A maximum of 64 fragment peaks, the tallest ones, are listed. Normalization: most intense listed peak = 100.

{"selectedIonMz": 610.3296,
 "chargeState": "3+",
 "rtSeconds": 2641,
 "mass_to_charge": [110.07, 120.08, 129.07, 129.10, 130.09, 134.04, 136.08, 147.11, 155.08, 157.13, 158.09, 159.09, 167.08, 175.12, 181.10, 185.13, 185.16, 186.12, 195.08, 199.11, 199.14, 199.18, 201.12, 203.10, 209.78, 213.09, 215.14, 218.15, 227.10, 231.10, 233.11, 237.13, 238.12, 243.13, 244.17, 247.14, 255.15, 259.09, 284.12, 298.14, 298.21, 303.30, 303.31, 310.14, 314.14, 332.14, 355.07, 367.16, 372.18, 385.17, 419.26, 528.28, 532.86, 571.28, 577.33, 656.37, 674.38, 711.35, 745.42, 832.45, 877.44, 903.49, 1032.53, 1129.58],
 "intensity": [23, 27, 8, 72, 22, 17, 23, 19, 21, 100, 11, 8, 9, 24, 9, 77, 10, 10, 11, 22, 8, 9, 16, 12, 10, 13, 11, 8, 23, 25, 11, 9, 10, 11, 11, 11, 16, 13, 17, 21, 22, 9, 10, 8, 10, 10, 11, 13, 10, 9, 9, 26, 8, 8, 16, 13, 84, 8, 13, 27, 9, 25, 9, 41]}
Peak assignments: 129.10 is y1-H2O | 130.09 is y1-NH3 | 147.11 is y1 | 157.13 is a2 | 185.13 is b2 | 298.14 is int PEA | 298.21 is b3 | 314.14 is int TET-H2O | 332.14 is int TET | 385.17 is int PEAS | 419.26 is y4 | 528.28 is int PGTSGK | 577.33 is y6 | 656.37 is y7-H2O | 674.38 is y7 | 745.42 is y8 | 832.45 is y9 | 903.49 is y10 | 1032.53 is y11 | 1129.58 is y12
Sequence: ALLATETPEASAPGTSGKK, firm
Modifications: none
Molecular formula: C78H133N21O29
Theoretical neutral mass: 1827.9578 Da
Error: +5.0 ppm
Explained intensity: 52%
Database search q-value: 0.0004
From protein: Ribosomal L1 domain-containing protein 1 (Rsl1d1, Q8BVY0)
Location: 393-411
Organism: Mus musculus
Order not fixed by the main ion series: A1-L2, A4-T7, G14-T15, S16-K18

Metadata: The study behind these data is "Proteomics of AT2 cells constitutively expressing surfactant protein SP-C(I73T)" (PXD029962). Sample species: Mus musculus. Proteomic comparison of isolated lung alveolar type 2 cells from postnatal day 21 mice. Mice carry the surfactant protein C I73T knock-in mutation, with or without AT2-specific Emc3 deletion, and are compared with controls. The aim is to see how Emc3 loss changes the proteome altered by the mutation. Digestion enzyme: trypsin. The peptide ions were fragmented by HCD; the mass spectrometer was Q Exactive HF.